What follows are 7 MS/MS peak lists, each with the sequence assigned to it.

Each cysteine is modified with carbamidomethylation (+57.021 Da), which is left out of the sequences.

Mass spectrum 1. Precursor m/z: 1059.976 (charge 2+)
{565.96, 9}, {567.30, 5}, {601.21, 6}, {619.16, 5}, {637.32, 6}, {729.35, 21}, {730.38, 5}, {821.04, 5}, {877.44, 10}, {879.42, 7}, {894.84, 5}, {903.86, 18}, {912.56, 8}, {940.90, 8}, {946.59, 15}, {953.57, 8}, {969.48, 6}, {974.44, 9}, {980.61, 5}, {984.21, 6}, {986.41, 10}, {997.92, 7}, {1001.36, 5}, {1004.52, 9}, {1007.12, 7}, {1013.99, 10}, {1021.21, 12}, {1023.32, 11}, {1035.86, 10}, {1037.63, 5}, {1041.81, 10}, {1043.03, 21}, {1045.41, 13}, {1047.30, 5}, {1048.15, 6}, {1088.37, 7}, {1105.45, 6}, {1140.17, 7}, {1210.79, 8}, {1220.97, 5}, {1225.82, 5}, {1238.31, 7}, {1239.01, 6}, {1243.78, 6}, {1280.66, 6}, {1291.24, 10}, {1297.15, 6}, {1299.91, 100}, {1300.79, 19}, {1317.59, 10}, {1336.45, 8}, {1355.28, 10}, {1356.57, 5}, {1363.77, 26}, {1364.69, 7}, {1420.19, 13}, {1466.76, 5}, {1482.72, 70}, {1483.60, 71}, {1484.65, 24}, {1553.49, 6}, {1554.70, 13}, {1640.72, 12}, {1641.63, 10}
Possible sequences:
1) SEDFSAPSQFFFYLYDR	secure, 99%
Backbone bonds with an ion: 5 of 16; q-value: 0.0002; Order not fixed by the main ion series: S1-F4, S5-A6, P7-F10, L14-R17
Ion assignments:
{565.96, 9} [b5 or y4], {567.30, 5} [?], {601.21, 6} [?], {619.16, 5} [b6-H2O], {637.32, 6} [b6], {729.35, 21} [y5], {730.38, 5} [y5 iso1], {821.04, 5} [?], {877.44, 10} [?], {879.42, 7} [?], {894.84, 5} [?], {903.86, 18} [?], {912.56, 8} [?], {940.90, 8} [?], {946.59, 15} [?], {953.57, 8} [?], {969.48, 6} [?], {974.44, 9} [?], {980.61, 5} [?], {984.21, 6} [?], {986.41, 10} [?], {997.92, 7} [?], {1001.36, 5} [?], {1004.52, 9} [?], {1007.12, 7} [?], {1013.99, 10} [?], {1021.21, 12} [?], {1023.32, 11} [y7], {1035.86, 10} [?], {1037.63, 5} [?], {1041.81, 10} [?], {1043.03, 21} [?], {1045.41, 13} [?], {1047.30, 5} [?], {1048.15, 6} [?], {1088.37, 7} [?], {1105.45, 6} [?], {1140.17, 7} [?], {1210.79, 8} [?], {1220.97, 5} [?], {1225.82, 5} [?], {1238.31, 7} [?], {1239.01, 6} [?], {1243.78, 6} [?], {1280.66, 6} [y9-H2O], {1291.24, 10} [?], {1297.15, 6} [?], {1299.91, 100} [?], {1300.79, 19} [?], {1317.59, 10} [?], {1336.45, 8} [?], {1355.28, 10} [?], {1356.57, 5} [?], {1363.77, 26} [?], {1364.69, 7} [?], {1420.19, 13} [?], {1466.76, 5} [?], {1482.72, 70} [y11], {1483.60, 71} [y11 iso1], {1484.65, 24} [?], {1553.49, 6} [b13], {1554.70, 13} [?], {1640.72, 12} [y13], {1641.63, 10} [y13 iso1]

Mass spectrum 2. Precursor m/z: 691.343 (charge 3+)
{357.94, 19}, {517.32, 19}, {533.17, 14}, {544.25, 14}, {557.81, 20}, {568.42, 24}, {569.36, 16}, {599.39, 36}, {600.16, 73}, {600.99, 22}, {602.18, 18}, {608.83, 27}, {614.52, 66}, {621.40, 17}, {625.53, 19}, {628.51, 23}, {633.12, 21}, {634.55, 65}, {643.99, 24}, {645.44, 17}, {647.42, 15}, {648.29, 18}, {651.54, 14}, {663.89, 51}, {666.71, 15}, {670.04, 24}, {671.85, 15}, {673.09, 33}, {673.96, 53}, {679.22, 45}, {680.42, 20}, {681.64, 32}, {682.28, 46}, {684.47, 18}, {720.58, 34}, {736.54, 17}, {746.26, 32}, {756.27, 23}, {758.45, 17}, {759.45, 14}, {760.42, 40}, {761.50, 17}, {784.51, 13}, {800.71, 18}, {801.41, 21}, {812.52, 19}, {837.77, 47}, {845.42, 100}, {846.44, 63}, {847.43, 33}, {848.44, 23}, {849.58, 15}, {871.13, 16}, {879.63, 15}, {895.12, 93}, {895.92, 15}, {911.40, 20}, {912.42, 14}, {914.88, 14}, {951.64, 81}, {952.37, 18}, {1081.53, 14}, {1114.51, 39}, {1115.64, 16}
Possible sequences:
1) GLIDYAWSHAIVSDSFYK	secure, 99%
Backbone bonds with an ion: 8 of 17; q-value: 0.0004; Order not fixed by the main ion series: G1-L2, Y5-A6, W7-A10, S13-D14, S15-K18
Ion assignments:
{357.94, 19} [?], {517.32, 19} [?], {533.17, 14} [?], {544.25, 14} [y4], {557.81, 20} [b10^2+], {568.42, 24} [?], {569.36, 16} [?], {599.39, 36} [?], {600.16, 73} [?], {600.99, 22} [?], {602.18, 18} [?], {608.83, 27} [?], {614.52, 66} [b11^2+], {621.40, 17} [?], {625.53, 19} [?], {628.51, 23} [?], {633.12, 21} [b6], {634.55, 65} [?], {643.99, 24} [?], {645.44, 17} [?], {647.42, 15} [?], {648.29, 18} [?], {651.54, 14} [?], {663.89, 51} [b12^2+], {666.71, 15} [?], {670.04, 24} [?], {671.85, 15} [?], {673.09, 33} [?], {673.96, 53} [?], {679.22, 45} [?], {680.42, 20} [?], {681.64, 32} [?], {682.28, 46} [?], {684.47, 18} [?], {720.58, 34} [y12^2+], {736.54, 17} [?], {746.26, 32} [y6], {756.27, 23} [?], {758.45, 17} [?], {759.45, 14} [?], {760.42, 40} [?], {761.50, 17} [?], {784.51, 13} [?], {800.71, 18} [?], {801.41, 21} [b7-H2O], {812.52, 19} [?], {837.77, 47} [y14^2+], {845.42, 100} [y7], {846.44, 63} [y7 iso1], {847.43, 33} [?], {848.44, 23} [?], {849.58, 15} [?], {871.13, 16} [?], {879.63, 15} [?], {895.12, 93} [y15^2+], {895.92, 15} [?], {911.40, 20} [?], {912.42, 14} [?], {914.88, 14} [?], {951.64, 81} [y16^2+], {952.37, 18} [?], {1081.53, 14} [?], {1114.51, 39} [b10], {1115.64, 16} [b10 iso1]

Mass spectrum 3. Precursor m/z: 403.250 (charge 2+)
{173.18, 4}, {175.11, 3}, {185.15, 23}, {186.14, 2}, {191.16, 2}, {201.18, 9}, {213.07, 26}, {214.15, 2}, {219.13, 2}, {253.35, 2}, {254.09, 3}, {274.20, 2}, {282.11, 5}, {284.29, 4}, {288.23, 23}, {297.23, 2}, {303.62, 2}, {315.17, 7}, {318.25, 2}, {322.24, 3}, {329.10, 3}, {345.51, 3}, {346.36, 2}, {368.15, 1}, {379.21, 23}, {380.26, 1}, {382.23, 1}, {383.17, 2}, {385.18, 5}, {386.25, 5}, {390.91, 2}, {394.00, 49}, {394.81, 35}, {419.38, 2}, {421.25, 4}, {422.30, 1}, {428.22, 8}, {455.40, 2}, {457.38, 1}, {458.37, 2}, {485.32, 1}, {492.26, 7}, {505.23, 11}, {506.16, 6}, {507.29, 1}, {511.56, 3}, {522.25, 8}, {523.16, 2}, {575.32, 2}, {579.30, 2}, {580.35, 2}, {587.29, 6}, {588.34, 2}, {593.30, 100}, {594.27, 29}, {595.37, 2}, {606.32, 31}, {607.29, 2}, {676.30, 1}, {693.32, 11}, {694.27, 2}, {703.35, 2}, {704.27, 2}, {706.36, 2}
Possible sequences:
1) VIATFVR	secure, 99%
Backbone bonds with an ion: 4 of 6; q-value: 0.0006; Order not fixed by the main ion series: V1-I2, F5-V6
Ion assignments:
{173.18, 4} [?], {175.11, 3} [y1], {185.15, 23} [a2], {186.14, 2} [?], {191.16, 2} [?], {201.18, 9} [?], {213.07, 26} [b2], {214.15, 2} [?], {219.13, 2} [?], {253.35, 2} [?], {254.09, 3} [?], {274.20, 2} [?], {282.11, 5} [?], {284.29, 4} [b3], {288.23, 23} [y5-H2O^2+], {297.23, 2} [?], {303.62, 2} [?], {315.17, 7} [?], {318.25, 2} [?], {322.24, 3} [?], {329.10, 3} [?], {345.51, 3} [?], {346.36, 2} [?], {368.15, 1} [?], {379.21, 23} [?], {380.26, 1} [?], {382.23, 1} [?], {383.17, 2} [?], {385.18, 5} [b4], {386.25, 5} [?], {390.91, 2} [?], {394.00, 49} [parent-H2O^2+], {394.81, 35} [?], {419.38, 2} [?], {421.25, 4} [y3], {422.30, 1} [y3 iso1], {428.22, 8} [?], {455.40, 2} [?], {457.38, 1} [?], {458.37, 2} [?], {485.32, 1} [?], {492.26, 7} [?], {505.23, 11} [y4-NH3], {506.16, 6} [?], {507.29, 1} [?], {511.56, 3} [?], {522.25, 8} [y4], {523.16, 2} [y4 iso1], {575.32, 2} [y5-H2O], {579.30, 2} [?], {580.35, 2} [?], {587.29, 6} [?], {588.34, 2} [?], {593.30, 100} [y5], {594.27, 29} [y5 iso1], {595.37, 2} [?], {606.32, 31} [?], {607.29, 2} [?], {676.30, 1} [?], {693.32, 11} [?], {694.27, 2} [?], {703.35, 2} [?], {704.27, 2} [?], {706.36, 2} [?]

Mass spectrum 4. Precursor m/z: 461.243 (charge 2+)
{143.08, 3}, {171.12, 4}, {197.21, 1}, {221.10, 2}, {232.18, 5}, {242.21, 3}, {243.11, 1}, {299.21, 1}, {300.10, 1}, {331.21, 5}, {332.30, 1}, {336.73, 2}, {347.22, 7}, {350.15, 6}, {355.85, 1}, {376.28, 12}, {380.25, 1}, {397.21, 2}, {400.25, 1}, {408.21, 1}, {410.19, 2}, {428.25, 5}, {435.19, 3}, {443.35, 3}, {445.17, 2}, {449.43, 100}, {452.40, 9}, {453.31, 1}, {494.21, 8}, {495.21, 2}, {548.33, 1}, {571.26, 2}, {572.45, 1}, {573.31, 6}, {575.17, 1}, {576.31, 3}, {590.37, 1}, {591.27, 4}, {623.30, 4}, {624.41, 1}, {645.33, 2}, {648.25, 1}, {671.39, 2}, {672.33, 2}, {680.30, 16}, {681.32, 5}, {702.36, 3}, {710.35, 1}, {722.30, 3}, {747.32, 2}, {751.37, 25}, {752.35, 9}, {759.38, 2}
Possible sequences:
1) GLAGEYGVR	secure, 99%
Backbone bonds with an ion: 5 of 8; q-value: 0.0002; Order not fixed by the main ion series: G1-L2, G7-R9
Ion assignments:
{143.08, 3} [a2], {171.12, 4} [b2], {197.21, 1} [?], {221.10, 2} [?], {232.18, 5} [?], {242.21, 3} [b3], {243.11, 1} [?], {299.21, 1} [?], {300.10, 1} [?], {331.21, 5} [y3], {332.30, 1} [?], {336.73, 2} [?], {347.22, 7} [?], {350.15, 6} [?], {355.85, 1} [?], {376.28, 12} [y7^2+], {380.25, 1} [?], {397.21, 2} [?], {400.25, 1} [?], {408.21, 1} [?], {410.19, 2} [?], {428.25, 5} [b5], {435.19, 3} [?], {443.35, 3} [?], {445.17, 2} [?], {449.43, 100} [?], {452.40, 9} [parent-H2O^2+], {453.31, 1} [?], {494.21, 8} [y4], {495.21, 2} [y4 iso1], {548.33, 1} [?], {571.26, 2} [?], {572.45, 1} [?], {573.31, 6} [b6-H2O], {575.17, 1} [?], {576.31, 3} [?], {590.37, 1} [?], {591.27, 4} [b6], {623.30, 4} [y5], {624.41, 1} [y5 iso1], {645.33, 2} [?], {648.25, 1} [?], {671.39, 2} [?], {672.33, 2} [?], {680.30, 16} [y6], {681.32, 5} [y6 iso1], {702.36, 3} [?], {710.35, 1} [?], {722.30, 3} [?], {747.32, 2} [?], {751.37, 25} [y7], {752.35, 9} [y7 iso1], {759.38, 2} [?]

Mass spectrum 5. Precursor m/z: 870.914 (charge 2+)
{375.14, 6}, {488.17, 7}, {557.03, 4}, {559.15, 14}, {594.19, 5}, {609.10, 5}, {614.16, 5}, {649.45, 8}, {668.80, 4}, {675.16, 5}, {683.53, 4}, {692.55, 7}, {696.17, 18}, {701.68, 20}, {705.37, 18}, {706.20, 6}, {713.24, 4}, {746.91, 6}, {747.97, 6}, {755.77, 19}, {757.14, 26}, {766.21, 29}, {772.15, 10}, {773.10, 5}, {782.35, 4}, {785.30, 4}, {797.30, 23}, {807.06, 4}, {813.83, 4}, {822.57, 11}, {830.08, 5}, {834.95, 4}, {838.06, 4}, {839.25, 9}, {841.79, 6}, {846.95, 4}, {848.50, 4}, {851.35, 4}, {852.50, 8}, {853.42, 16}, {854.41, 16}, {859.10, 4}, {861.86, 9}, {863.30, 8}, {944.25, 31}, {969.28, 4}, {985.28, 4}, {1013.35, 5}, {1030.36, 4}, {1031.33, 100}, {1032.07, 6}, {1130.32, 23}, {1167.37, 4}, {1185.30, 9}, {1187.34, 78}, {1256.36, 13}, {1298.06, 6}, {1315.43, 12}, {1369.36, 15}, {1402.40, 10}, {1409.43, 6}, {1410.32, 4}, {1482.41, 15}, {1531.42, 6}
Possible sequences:
1) VMTPAEQLVYAM(ox)DEK	probable, 90%
Backbone bonds with an ion: 5 of 14; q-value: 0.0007; Order not fixed by the main ion series: V1-M2, P4-Q7, L8-V9, A11-K15
Ion assignments:
{375.14, 6} [?], {488.17, 7} [?], {557.03, 4} [?], {559.15, 14} [?], {594.19, 5} [?], {609.10, 5} [y5], {614.16, 5} [?], {649.45, 8} [?], {668.80, 4} [?], {675.16, 5} [?], {683.53, 4} [?], {692.55, 7} [?], {696.17, 18} [?], {701.68, 20} [?], {705.37, 18} [y12^2+], {706.20, 6} [?], {713.24, 4} [?], {746.91, 6} [?], {747.97, 6} [?], {755.77, 19} [y13^2+], {757.14, 26} [b7], {766.21, 29} [?], {772.15, 10} [y6], {773.10, 5} [y6 iso1], {782.35, 4} [?], {785.30, 4} [?], {797.30, 23} [?], {807.06, 4} [?], {813.83, 4} [?], {822.57, 11} [?], {830.08, 5} [?], {834.95, 4} [?], {838.06, 4} [?], {839.25, 9} [?], {841.79, 6} [?], {846.95, 4} [?], {848.50, 4} [?], {851.35, 4} [?], {852.50, 8} [b8-H2O], {853.42, 16} [b8-NH3 or y7-H2O], {854.41, 16} [y7-NH3], {859.10, 4} [?], {861.86, 9} [parent-H2O^2+], {863.30, 8} [?], {944.25, 31} [?], {969.28, 4} [?], {985.28, 4} [?], {1013.35, 5} [?], {1030.36, 4} [?], {1031.33, 100} [?], {1032.07, 6} [?], {1130.32, 23} [?], {1167.37, 4} [?], {1185.30, 9} [?], {1187.34, 78} [?], {1256.36, 13} [?], {1298.06, 6} [?], {1315.43, 12} [?], {1369.36, 15} [?], {1402.40, 10} [?], {1409.43, 6} [?], {1410.32, 4} [?], {1482.41, 15} [?], {1531.42, 6} [?]

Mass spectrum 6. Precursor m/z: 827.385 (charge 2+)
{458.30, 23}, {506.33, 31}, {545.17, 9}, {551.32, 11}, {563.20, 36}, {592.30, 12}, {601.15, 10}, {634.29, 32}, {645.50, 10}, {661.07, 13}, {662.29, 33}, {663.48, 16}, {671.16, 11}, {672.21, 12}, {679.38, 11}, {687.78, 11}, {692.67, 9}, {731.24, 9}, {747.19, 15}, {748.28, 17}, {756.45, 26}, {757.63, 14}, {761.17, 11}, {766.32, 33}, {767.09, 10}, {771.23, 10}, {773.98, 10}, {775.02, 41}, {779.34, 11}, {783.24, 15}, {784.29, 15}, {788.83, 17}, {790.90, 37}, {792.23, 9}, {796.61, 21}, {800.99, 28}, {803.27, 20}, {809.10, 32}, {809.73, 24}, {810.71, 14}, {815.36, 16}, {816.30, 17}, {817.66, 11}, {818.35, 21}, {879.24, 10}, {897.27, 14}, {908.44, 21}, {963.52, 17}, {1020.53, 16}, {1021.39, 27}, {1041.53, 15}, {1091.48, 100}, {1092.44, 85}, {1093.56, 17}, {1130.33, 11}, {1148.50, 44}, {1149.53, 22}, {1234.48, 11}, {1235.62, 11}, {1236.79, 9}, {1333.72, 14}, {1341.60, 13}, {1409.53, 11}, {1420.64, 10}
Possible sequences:
1) KFGSPSSSELAGPSSES	probable, 90%
Backbone bonds with an ion: 7 of 16; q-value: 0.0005; Order not fixed by the main ion series: K1-S4, P5-S7, S8-E9, P13-E16
Ion assignments:
{458.30, 23} [?], {506.33, 31} [y5], {545.17, 9} [y6-H2O], {551.32, 11} [?], {563.20, 36} [y6], {592.30, 12} [?], {601.15, 10} [?], {634.29, 32} [y7], {645.50, 10} [?], {661.07, 13} [?], {662.29, 33} [?], {663.48, 16} [?], {671.16, 11} [?], {672.21, 12} [?], {679.38, 11} [?], {687.78, 11} [?], {692.67, 9} [?], {731.24, 9} [?], {747.19, 15} [y8], {748.28, 17} [?], {756.45, 26} [?], {757.63, 14} [?], {761.17, 11} [?], {766.32, 33} [?], {767.09, 10} [?], {771.23, 10} [?], {773.98, 10} [?], {775.02, 41} [b16^2+], {779.34, 11} [?], {783.24, 15} [?], {784.29, 15} [?], {788.83, 17} [?], {790.90, 37} [?], {792.23, 9} [?], {796.61, 21} [?], {800.99, 28} [?], {803.27, 20} [?], {809.10, 32} [?], {809.73, 24} [?], {810.71, 14} [?], {815.36, 16} [?], {816.30, 17} [?], {817.66, 11} [?], {818.35, 21} [parent-H2O^2+], {879.24, 10} [?], {897.27, 14} [?], {908.44, 21} [?], {963.52, 17} [y10], {1020.53, 16} [b10], {1021.39, 27} [?], {1041.53, 15} [?], {1091.48, 100} [b11], {1092.44, 85} [b11 iso1], {1093.56, 17} [?], {1130.33, 11} [?], {1148.50, 44} [b12], {1149.53, 22} [b12 iso1], {1234.48, 11} [y13], {1235.62, 11} [y13 iso1], {1236.79, 9} [?], {1333.72, 14} [?], {1341.60, 13} [?], {1409.53, 11} [?], {1420.64, 10} [?]

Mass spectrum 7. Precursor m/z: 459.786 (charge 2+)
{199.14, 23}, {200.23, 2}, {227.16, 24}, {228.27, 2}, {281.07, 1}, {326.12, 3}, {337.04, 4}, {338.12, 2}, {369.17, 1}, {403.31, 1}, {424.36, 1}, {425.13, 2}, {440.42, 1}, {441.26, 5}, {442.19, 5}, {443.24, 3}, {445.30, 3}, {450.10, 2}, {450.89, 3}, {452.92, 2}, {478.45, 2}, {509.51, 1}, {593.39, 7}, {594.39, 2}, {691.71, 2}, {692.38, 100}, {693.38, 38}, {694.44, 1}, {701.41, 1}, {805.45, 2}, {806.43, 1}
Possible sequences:
1) LIVDFLAK	secure, 99%
Backbone bonds with an ion: 5 of 7; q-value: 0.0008; Order not fixed by the main ion series: F5-L6, A7-K8
Ion assignments:
{199.14, 23} [a2], {200.23, 2} [?], {227.16, 24} [b2], {228.27, 2} [?], {281.07, 1} [?], {326.12, 3} [b3], {337.04, 4} [?], {338.12, 2} [?], {369.17, 1} [?], {403.31, 1} [?], {424.36, 1} [?], {425.13, 2} [?], {440.42, 1} [?], {441.26, 5} [b4], {442.19, 5} [?], {443.24, 3} [?], {445.30, 3} [?], {450.10, 2} [?], {450.89, 3} [parent-H2O^2+], {452.92, 2} [?], {478.45, 2} [?], {509.51, 1} [?], {593.39, 7} [y5], {594.39, 2} [y5 iso1], {691.71, 2} [?], {692.38, 100} [y6], {693.38, 38} [y6 iso1], {694.44, 1} [?], {701.41, 1} [b6], {805.45, 2} [y7], {806.43, 1} [y7 iso1]

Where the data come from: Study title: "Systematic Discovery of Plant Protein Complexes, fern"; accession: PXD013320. organism=Ceratopteris richardii. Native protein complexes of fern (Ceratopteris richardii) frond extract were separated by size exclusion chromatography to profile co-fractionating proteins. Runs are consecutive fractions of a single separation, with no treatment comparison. Enzyme used for proteolysis: trypsin. Tandem mass spectra were obtained on Orbitrap Fusion. The fragment scans are low resolution (about ±0.5 m/z).